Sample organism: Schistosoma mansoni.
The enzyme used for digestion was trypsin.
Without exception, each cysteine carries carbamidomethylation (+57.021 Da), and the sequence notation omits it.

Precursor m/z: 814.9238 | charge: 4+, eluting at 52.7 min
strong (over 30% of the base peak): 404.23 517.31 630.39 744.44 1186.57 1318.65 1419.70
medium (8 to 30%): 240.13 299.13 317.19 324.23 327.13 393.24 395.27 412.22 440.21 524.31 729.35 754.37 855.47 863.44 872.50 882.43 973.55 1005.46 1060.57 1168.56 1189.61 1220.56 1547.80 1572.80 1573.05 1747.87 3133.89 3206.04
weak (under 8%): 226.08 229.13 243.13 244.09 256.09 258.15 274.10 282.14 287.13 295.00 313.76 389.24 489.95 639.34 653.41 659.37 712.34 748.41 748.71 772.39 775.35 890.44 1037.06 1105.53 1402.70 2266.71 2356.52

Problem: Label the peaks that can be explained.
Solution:
317.19 y3
404.23 y4
517.31 y5
630.39 y6
744.44 y7
872.50 y8
973.55 y9
1060.57 y10
1189.61 y11
1318.65 y12
1419.70 y13
1547.80 y14
1747.87 y16
274.10 b3
772.39 b8
1186.57 b12
229.13 y2-NH3
855.47 y8-NH3
1402.70 y13-NH3
256.09 b3-H2O
327.13 b4-H2O
440.21 b5-H2O
639.34 b7-H2O
754.37 b8-H2O
882.43 b9-H2O
1168.56 b12-H2O
240.13 EK-H2O internal
244.09 DQ internal
258.15 EK internal
287.13 QTG internal
324.23 PII internal
395.27 PIIA internal
524.31 PIIAE internal

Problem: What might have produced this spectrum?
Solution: ESGALKADQTGQPIIAEKTEESTQNLLSAAR - 0.99
Likely co-fragmented peptide: NADMSDDM[+15.9949]QQDAVDCAAQALEK, 3+, precursor 814.67. Ions: y3 389.24, y6 659.37, y8 890.44, y9 1005.46